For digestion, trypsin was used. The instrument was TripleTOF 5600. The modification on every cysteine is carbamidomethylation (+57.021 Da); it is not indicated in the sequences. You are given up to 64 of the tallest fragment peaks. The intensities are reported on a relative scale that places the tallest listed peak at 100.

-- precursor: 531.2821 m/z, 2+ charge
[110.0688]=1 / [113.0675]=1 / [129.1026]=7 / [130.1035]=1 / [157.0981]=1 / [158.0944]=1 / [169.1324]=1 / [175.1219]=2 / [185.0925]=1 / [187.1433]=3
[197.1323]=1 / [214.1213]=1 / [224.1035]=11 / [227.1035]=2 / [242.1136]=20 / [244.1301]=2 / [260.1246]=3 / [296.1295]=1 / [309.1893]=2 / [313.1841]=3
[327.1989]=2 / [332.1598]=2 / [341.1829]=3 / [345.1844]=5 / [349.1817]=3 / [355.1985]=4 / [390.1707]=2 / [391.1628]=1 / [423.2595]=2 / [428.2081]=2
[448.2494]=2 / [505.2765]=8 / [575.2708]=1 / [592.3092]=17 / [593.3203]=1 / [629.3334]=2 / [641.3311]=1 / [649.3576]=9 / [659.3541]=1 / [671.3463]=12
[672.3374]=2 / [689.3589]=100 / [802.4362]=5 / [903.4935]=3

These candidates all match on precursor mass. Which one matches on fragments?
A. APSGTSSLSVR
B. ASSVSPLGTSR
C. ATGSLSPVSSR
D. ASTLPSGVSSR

The answer is ASTLPSGVSSR, option D.

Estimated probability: 99%
Fragment ions:
| m/z | ion |
|---|---|
| 129.1026 | internal GV-CO |
| 157.0981 | internal GV |
| 158.0944 | y1-NH3 |
| 175.1219 | y1 |
| 185.0925 | internal PS |
| 242.1136 | b3-H2O |
| 244.1301 | y5-H2O++ |
| 260.1246 | b3 |
| 332.1598 | y3-NH3 |
| 341.1829 | internal PSGV |
| 345.1844 | y7++ |
| 349.1817 | y3 |
| 355.1985 | b4-H2O |
| 448.2494 | y4 |
| 505.2765 | y5 |
| 575.2708 | y6-NH3 |
| 592.3092 | y6 |
| 671.3463 | y7-H2O |
| 672.3374 | y7-NH3 |
| 689.3589 | y7 |
| 802.4362 | y8 |
| 903.4935 | y9 |